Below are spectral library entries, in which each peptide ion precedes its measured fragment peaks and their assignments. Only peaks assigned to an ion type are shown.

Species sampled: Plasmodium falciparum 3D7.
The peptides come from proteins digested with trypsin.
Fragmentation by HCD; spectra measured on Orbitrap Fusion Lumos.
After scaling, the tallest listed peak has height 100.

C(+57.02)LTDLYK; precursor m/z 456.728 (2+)
129.102	20	y1-H2O
130.086	18	y1-NH3
133.043	35	a1
136.076	26	imm Y
147.113	30	y1
217.082	12	TD internal
246.127	100	a2
274.122	11	b2
292.166	4	y2-H2O
310.176	38	y2
312.157	3	LTD-H2O internal
330.166	30	LTD internal
375.170	3	b3
423.260	15	y3
447.724	3	prec-H2O 2+
448.220	3	prec-NH3 2+
472.186	6	b4-H2O
490.197	7	b4
493.228	3	TDLY internal
538.288	12	y4
585.269	2	b5-H2O
621.322	2	y5-H2O
639.336	42	y5
752.419	12	y6
Chance of being right: 99%

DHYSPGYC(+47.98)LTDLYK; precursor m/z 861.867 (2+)
110.071	4	imm H
129.102	8	y1-H2O
130.086	8	y1-NH3
136.076	12	imm Y
147.113	22	y1
225.098	14	a2
253.093	100	b2
292.168	3	y2-H2O
310.176	40	y2
318.143	3	PGY internal
330.166	11	LTD internal
388.163	5	a3
398.146	7	b3-H2O
416.157	61	b3
423.261	21	y3
469.139	19	PGYC(+47.98) internal
485.177	15	b4-H2O
493.226	3	TDLY internal
503.189	51	b4
538.287	28	y4
582.224	20	PGYC(+47.98)L internal
639.336	64	y5
683.271	3	PGYC(+47.98)LT internal
752.420	22	y6
820.327	16	b7
903.416	4	y7
971.319	3	b8
1220.550	18	y10
Chance of being right: 90%

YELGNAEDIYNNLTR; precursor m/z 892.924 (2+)
102.055	5	imm E
136.076	66	imm Y
171.113	5	LG internal
172.072	5	GN internal
175.119	12	y1
215.138	4	LT internal
243.109	5	GNA internal
265.118	69	a2
276.167	14	y2
285.155	14	LGN internal
293.113	100	b2
356.192	5	LGNA internal
389.252	6	y3
406.197	6	b3
463.221	4	b4
503.295	9	y4
560.235	13	b5-NH3
617.336	23	y5
631.273	5	b6-NH3
648.297	6	b6
763.374	4	y6-NH3
780.399	57	y6
1008.510	55	y8
1137.552	63	y9
1208.590	47	y10
1322.631	22	y11
1362.627	10	y12-NH3
1379.656	66	y12
1475.722	5	y13-NH3
1492.743	27	y13
Chance of being right: 99%